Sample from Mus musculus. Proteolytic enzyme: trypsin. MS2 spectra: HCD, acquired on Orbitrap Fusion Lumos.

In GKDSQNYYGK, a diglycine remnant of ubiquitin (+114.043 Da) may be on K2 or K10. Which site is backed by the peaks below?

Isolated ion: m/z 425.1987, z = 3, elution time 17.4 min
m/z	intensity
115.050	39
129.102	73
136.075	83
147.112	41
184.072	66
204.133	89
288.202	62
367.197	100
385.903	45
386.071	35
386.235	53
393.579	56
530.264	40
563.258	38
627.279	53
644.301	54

Position of the modification: K2. Written out: GK(+114.04)DSQNYYGK. Compatible with y1 at 147.112, y2 at 204.133 and y3 at 367.197: K2. Not compatible: K10.

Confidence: 99%
Assignments:
- 147.11: y1
- 204.13: y2
- 367.20: y3
- 530.26: y4
- 644.30: y5
- 129.10: y1-H2O
- 627.28: y5-NH3
- 136.08: imm Y